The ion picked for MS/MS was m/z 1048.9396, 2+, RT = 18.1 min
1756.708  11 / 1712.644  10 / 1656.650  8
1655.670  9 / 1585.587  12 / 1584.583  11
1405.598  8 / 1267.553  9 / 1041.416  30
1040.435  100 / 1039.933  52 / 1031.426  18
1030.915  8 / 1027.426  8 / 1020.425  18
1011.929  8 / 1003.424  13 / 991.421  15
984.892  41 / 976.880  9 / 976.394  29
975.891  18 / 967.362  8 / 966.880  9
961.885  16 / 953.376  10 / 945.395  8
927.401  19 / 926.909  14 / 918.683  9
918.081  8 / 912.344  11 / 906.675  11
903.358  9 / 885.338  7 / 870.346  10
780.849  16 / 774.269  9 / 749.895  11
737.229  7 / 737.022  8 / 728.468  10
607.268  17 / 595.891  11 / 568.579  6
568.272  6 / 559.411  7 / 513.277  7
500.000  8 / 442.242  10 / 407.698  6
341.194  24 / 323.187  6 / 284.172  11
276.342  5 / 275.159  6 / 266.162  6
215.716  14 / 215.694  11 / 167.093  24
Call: DEYERHNSYTC(+57.02)EATH(+57.02)K
Estimated probability: 90%
PTMs: carbamidomethylation on C11 and carbamidomethylation on H15
Elemental formula: C86H125N27O33S
Theoretical neutral mass: 2095.8654 Da
Precursor mass error: -0.3 ppm
Intensity explained: 47%
Bonds covered: 9 of 15
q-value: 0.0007
Neutral mass: 2095.865 Da
Order not fixed by the main ion series: Y3-E4, R5-H6, N7-S8, Y9-E12
Fragment assignments:
341.19	y2 +H(+57.02)K
442.24	y3 +T
513.28	y4 +A
1267.55	y10
780.85	y12²⁺ +RH
926.91	y14²⁺ +YE
991.42	y15²⁺ +E
1031.43	b8
1584.58	b12
1655.67	b13 +A
1756.71	b14 +T
975.89	b15²⁺ +H(+57.02)
870.35	b14-NH3²⁺
966.88	b15-H2O²⁺
967.36	b15-NH3²⁺
1003.42	a8
1039.93	precursor-H2O²⁺
1040.44	precursor-NH3²⁺
976.39	b15²⁺ iso1
1585.59	b12 iso1

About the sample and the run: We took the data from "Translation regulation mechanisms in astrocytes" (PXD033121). Sample organism: Mus musculus. Proteolysis: trypsin. Mass spectrometer: Q Exactive HF. Fragmentation method: HCD.